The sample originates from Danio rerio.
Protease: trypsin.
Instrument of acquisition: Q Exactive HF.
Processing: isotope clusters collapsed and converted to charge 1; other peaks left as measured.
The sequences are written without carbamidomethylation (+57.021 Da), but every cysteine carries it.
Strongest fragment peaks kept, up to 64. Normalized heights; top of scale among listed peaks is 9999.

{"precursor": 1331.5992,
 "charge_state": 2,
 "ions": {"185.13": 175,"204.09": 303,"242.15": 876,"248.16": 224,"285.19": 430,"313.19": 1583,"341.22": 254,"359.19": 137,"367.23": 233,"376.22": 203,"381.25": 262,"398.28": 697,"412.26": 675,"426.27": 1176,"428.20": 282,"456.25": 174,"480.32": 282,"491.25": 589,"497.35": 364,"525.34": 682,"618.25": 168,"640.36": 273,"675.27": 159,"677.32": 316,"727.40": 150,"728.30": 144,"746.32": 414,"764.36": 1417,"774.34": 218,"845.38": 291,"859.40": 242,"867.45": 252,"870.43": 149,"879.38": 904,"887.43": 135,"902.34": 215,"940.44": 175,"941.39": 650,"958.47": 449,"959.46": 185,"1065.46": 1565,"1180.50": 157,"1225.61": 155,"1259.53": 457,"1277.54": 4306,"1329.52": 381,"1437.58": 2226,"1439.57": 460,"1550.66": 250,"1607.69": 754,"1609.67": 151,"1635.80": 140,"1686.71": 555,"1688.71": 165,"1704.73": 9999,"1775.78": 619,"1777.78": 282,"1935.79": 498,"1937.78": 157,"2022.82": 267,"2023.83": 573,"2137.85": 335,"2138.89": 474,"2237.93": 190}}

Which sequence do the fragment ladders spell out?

In neutral form, the 2+ precursor at m/z 1331.5992 has a mass of 2661.184 Da.

y ions in order from the C-terminus, measured from water plus a proton (19.018):
y2 248.16: +229.14 = perhaps K + T (order unknown)
y3 376.22: +128.06 = Q
y4 491.25: +115.03 = D
y5 677.32: +186.07 = W
y6 764.36: +87.04 = S
y7 879.38: +115.02 = D
y8 1065.46: +186.08 = W
y9 1180.50: +115.04 = D
y10 1277.54: +97.04 = P
y11 1437.58: +160.04 = C(+57.02)
y12 1550.66: +113.08 = L/I
y13 1607.69: +57.03 = G
y14 1704.73: +97.04 = P
y15 1775.78: +71.05 = A
y16 1935.79: +160.01 = C(+57.02)
y17 2022.82: +87.03 = S
y18 2137.85: +115.03 = D
From: last y ion; to: whole peptide (MH+); difference: 524.34 = an unresolved gap

The b ladder begins at 1.007 (a proton) and is read from the N-terminus:
b2 185.13: +184.12 = perhaps A + L/I (order unknown)
b3 242.15: +57.02 = G
b4 313.19: +71.04 = A
b5 426.27: +113.08 = L/I
b6 525.34: +99.07 = V
b7 640.36: +115.02 = D
b8 727.40: +87.04 = S
b9 887.43: +160.03 = C(+57.02)
b10 958.47: +71.04 = A
b 1225.61: +267.14 = an unresolved gap

Combined: {184.12}GALVDSCAPGLCPDWDSWDQ{229.14}. These steps give only the mass of each gap. Leu and Ile weigh the same, so both are written L.

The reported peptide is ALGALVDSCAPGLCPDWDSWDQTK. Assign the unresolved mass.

184.12 = AL (calculated 184.121)
229.14 = TK (calculated 229.143)
The whole peptide comes to 2661.184 Da, against 2661.184 measured.

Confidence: 99%
Fragment assignments: [(185.13, "b2"), (242.15, "b3"), (248.16, "y2"), (285.19, "a4"), (313.19, "b4"), (341.22, "int(GALV)"), (359.19, "y3-NH3"), (376.22, "y3"), (398.28, "a5"), (426.27, "b5"), (428.20, "int(PGLC)"), (491.25, "y4"), (497.35, "a6"), (525.34, "b6"), (640.36, "b7"), (677.32, "y5"), (727.40, "b8"), (764.36, "y6"), (879.38, "y7"), (887.43, "b9"), (940.44, "b10-H2O"), (958.47, "b10"), (1065.46, "y8"), (1180.50, "y9"), (1225.61, "b13"), (1259.53, "y10-H2O"), (1277.54, "y10"), (1437.58, "y11"), (1550.66, "y12"), (1607.69, "y13"), (1686.71, "y14-H2O"), (1704.73, "y14"), (1775.78, "y15"), (1935.79, "y16"), (2022.82, "y17"), (2023.83, "y17 iso1"), (2137.85, "y18")]